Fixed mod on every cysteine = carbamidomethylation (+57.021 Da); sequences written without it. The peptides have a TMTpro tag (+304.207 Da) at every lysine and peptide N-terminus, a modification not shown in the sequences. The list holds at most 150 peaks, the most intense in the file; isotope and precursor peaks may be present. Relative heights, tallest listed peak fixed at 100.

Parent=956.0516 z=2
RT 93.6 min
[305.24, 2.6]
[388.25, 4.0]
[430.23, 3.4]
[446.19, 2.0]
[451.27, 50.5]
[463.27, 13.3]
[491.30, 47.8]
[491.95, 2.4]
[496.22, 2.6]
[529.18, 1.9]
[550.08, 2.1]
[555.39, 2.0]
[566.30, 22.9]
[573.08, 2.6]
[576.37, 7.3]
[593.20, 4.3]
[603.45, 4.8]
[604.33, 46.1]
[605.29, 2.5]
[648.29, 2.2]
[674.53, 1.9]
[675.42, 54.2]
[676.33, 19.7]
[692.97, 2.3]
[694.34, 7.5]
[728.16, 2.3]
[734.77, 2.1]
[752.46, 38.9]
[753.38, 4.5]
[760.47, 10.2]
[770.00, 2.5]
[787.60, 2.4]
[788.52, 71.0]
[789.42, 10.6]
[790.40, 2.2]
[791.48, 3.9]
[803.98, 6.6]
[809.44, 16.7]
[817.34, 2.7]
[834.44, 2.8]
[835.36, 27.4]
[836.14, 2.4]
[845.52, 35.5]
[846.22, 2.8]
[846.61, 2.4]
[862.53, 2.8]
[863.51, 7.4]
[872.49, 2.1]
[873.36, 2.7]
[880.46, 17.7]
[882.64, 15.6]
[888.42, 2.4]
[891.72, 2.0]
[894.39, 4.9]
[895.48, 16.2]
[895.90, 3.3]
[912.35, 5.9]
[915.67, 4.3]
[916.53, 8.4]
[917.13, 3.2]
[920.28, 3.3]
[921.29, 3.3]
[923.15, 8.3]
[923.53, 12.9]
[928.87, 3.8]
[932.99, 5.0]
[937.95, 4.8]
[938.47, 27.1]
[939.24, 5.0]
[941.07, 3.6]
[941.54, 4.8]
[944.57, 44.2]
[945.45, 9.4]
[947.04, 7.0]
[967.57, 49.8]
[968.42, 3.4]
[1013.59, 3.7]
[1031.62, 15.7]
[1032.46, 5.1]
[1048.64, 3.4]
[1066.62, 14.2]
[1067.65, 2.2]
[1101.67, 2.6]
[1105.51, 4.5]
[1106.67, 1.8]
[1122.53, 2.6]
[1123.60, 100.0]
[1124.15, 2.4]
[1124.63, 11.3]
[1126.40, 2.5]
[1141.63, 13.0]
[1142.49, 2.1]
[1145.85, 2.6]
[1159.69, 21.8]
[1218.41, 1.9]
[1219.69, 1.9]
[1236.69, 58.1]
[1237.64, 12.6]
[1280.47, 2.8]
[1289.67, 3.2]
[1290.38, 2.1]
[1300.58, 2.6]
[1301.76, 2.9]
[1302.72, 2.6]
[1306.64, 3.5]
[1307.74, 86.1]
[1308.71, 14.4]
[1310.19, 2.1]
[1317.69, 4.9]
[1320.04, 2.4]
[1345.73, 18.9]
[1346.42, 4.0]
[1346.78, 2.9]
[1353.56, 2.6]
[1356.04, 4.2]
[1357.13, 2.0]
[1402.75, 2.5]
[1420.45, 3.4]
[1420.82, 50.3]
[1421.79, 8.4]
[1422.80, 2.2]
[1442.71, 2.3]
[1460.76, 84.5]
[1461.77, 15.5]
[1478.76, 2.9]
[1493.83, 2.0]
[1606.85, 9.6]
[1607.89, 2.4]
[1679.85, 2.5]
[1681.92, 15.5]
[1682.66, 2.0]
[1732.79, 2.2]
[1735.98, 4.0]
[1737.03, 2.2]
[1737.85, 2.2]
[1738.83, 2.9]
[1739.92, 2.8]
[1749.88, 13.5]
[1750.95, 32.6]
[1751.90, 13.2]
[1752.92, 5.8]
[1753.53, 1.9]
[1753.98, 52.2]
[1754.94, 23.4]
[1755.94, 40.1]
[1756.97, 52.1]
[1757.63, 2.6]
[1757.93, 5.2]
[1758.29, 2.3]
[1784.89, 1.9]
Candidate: WIALGVSQWDK, 99%
Modifications: only the fixed ones | Molecular formula: C78[13C]14H141N17[15N]4O22 | Calculated mass: 1910.0911 Da | Share of listed intensity explained: 63% | Backbone bonds with an ion: 10 of 10 | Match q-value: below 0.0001 | Protein match: Uncharacterized protein (KY5_0409c, A0A291Q1P1) | Position in protein: 130-140 | Measured neutral mass: 1910.089 Da
Peak identities: y1 +K (451.27), y2 +D (566.30), y3 +W (752.46), y4 +Q (880.46), y5 +S (967.57), y6 +V (1066.62), y7 +G (1123.60), y8 +L (1236.69), y9 +A (1307.74), y10 +I (1420.82), b1 +W (491.30), b2 +I (604.33), b3 +A (675.42), b4 +L (788.52), b5 +G (845.52), b6 +V (944.57), b7 +S (1031.62), b8 +Q (1159.69), b9 +W (1345.73), b10 +D (1460.76), y4-H2O (862.53), y4-NH3 (863.51), y6-H2O (1048.64), y7-H2O (1105.51), y8-NH3 (1219.69), y9-H2O (1289.67), y10-H2O (1402.75), b7-H2O (1013.59), b8-H2O (1141.63), b10-H2O (1442.71), a1 (463.27), a2 (576.37), a4 (760.47), b2 isotope (605.29), b3 isotope (676.33), y3 isotope (753.38), b4 isotope (789.42), b6 isotope (945.45), y5 isotope (968.42), b7 isotope (1032.46), y6 isotope (1067.65), b8-H2O isotope (1142.49), y8 isotope (1237.64), y9 isotope (1308.71), y10 isotope (1421.79), b10 isotope (1461.77)

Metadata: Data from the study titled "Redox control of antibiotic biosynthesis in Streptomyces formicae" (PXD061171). The material is from Streptomyces formicae. The sample: material: whole-cell biomass; medium: SFM agar; time: 5 days growth. The digestion used trypsin. MS instrument: Orbitrap Eclipse | fragmentation: CID. Fragment m/z values are accurate only to about 0.5.